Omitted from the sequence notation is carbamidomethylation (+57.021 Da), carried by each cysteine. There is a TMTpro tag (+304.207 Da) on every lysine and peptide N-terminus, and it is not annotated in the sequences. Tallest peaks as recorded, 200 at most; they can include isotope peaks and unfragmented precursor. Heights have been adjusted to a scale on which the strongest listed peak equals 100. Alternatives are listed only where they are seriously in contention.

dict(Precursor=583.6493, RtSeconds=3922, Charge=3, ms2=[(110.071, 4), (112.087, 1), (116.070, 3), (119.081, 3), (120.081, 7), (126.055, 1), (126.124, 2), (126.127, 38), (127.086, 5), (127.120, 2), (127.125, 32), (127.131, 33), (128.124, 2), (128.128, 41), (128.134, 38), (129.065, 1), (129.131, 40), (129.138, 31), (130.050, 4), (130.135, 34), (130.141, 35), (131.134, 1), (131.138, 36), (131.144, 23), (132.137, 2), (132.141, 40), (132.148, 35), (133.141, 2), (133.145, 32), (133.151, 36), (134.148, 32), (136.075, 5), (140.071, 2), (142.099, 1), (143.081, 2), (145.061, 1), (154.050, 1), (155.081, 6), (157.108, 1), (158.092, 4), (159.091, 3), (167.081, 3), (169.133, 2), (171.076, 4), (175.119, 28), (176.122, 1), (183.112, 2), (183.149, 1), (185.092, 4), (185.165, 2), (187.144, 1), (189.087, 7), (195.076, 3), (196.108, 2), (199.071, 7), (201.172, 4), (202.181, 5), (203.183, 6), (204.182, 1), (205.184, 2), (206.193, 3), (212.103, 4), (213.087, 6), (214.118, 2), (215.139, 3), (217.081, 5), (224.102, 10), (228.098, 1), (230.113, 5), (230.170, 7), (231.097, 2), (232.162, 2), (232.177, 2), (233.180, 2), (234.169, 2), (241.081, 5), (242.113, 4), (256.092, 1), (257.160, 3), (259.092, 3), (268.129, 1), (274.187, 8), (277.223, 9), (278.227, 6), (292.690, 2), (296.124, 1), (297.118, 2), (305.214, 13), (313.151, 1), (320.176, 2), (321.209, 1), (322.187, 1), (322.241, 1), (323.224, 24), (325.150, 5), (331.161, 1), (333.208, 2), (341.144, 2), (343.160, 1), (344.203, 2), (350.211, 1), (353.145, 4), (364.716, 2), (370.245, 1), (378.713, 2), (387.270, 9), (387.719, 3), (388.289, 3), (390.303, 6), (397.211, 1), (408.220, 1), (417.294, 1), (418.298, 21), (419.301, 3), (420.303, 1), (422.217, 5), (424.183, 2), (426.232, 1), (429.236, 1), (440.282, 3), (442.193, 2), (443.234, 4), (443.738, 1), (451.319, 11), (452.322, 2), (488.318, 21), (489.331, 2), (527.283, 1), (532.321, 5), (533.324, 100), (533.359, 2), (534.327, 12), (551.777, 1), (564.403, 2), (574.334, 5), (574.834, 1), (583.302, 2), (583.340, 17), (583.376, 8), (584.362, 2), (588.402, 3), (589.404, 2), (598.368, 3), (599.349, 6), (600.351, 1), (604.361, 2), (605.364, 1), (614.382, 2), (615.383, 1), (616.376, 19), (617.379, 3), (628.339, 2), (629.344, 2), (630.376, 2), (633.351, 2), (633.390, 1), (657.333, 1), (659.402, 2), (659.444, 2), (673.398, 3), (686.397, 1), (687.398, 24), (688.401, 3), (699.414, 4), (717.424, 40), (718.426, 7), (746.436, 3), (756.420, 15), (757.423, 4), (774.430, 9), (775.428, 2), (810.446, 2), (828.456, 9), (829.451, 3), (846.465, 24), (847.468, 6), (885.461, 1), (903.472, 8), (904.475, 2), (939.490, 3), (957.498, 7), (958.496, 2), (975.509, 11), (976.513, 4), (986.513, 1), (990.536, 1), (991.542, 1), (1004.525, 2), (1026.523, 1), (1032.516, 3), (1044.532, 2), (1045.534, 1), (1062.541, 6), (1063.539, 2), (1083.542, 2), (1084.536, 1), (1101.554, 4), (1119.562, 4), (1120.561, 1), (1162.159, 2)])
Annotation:
mz,ion
175.119,y1
274.187,y2
387.270,y3
488.318,y4
616.376,y5
717.424,y6
846.465,y7
975.509,y8
1062.541,y9
1119.562,y10
418.298,b1
533.324,b2
630.376,b3
687.398,b4
774.430,b5
903.472,b6
1032.516,b7
157.108,y1-H2O
158.092,y1-NH3
257.160,y2-NH3
370.245,y3-NH3
598.368,y5-H2O
599.349,y5-NH3
699.414,y6-H2O
350.211,y6-H2O^2+
828.456,y7-H2O
957.498,y8-H2O
1044.532,y9-H2O
1101.554,y10-H2O
756.420,b5-H2O
885.461,b6-H2O
390.303,a1
659.402,a4
746.436,a5
1004.525,a7
127.086,internal-PG-CO
145.061,internal-GS
155.081,internal-PG
185.092,internal-DP-CO
187.144,internal-TL-CO
189.087,internal-SE-CO
199.071,internal-SE-H2O
212.103,internal-TQ-H2O
213.087,internal-DP
215.139,internal-TL
217.081,internal-SE
224.102,internal-PGS-H2O
230.113,internal-TQ
231.097,internal-ET
241.081,internal-EE-H2O
242.113,internal-PGS
259.092,internal-EE
313.151,internal-TQT-H2O
331.161,internal-TQT
112.087,immonium R-NH3
305.214,whole tag
126.124,reporter ion
126.127,reporter ion
127.120,reporter ion
127.125,reporter ion
127.131,reporter ion
128.124,reporter ion
128.128,reporter ion
128.134,reporter ion
129.131,reporter ion
129.138,reporter ion
130.135,reporter ion
130.141,reporter ion
131.134,reporter ion
131.138,reporter ion
131.144,reporter ion
132.137,reporter ion
132.141,reporter ion
132.148,reporter ion
133.141,reporter ion
133.145,reporter ion
133.151,reporter ion
134.148,reporter ion
176.122,y1 M+1
419.301,b1 M+1
420.303,b1 M+2
534.327,b2 M+1
600.351,y5-NH3 M+1
617.379,y5 M+1
688.401,b4 M+1
718.426,y6 M+1
757.423,b5-H2O M+1
775.428,b5 M+1
847.468,y7 M+1
904.475,b6 M+1
958.496,y8-H2O M+1
976.513,y8 M+1
1045.534,y9-H2O M+1
1063.539,y9 M+1
1120.561,y10 M+1
Interpretation: LDPGSEETQTLVR
Confidence: 99%
PTMs: only the fixed ones; Elemental formula: C68[13C]7H126N18[15N]2O27; Mass error: -0.9 ppm; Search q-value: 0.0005; Taxon: Homo sapiens; Neutral mass: 1747.926 Da

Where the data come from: Material from Homo sapiens was analysed. The peptides come from proteins digested with trypsin. Instrument = Orbitrap Exploris 480; fragmentation = HCD.